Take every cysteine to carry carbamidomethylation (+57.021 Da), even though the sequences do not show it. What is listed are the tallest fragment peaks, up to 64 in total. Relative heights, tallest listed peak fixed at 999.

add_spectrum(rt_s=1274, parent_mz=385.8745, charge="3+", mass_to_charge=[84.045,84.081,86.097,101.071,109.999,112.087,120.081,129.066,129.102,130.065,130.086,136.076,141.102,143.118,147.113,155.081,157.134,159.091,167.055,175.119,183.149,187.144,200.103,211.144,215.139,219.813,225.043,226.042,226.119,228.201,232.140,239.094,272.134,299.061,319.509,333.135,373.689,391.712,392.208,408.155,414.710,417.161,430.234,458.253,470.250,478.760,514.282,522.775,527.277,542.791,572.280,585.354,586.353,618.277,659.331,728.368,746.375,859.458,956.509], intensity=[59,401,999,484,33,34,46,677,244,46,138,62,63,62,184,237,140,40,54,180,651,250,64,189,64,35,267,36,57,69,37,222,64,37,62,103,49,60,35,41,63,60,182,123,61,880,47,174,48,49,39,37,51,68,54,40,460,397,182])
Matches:
* AGAPLCRPWK [99%]
PTMs: only the fixed ones
Chemical formula: C52H82N16O12S
Monoisotopic mass: 1154.6019 Da
Mass error: -0.2 ppm
Intensity explained: 69%
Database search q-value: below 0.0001
Protein match: Glutathione hydrolase proenzyme (CCNA_00565, A0A0H3C5S0)
Residues: 275-284
Precursor neutral mass: 1154.602 Da
Ion assignments:
147.11: y1
746.38: y5
373.69: y5^2+
859.46: y6
430.23: y6^2+
956.51: y7
478.76: y7^2+
319.51: y7^3+
514.28: y8^2+
542.79: y9^2+
129.07: b2
200.10: b3
129.10: y1-H2O
130.09: y1-NH3
470.25: y7-NH3^2+
101.07: a2
183.15: internal PL-CO
211.14: internal PL
226.12: internal GAP
527.28: internal PLCR
84.08: immonium K-NH3
86.10: immonium L/I
112.09: immonium R-NH3
159.09: immonium W

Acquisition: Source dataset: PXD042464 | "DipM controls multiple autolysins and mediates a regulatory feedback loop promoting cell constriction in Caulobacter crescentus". The sample derives from Caulobacter vibrioides. The sample: strain: NA1000 derivative; material: cells; extract: anti-FLAG co-immunoprecipitation after formaldehyde crosslinking. Proteins were cut into peptides with trypsin. The instrument in this experiment was Q Exactive Plus; ions were fragmented by HCD.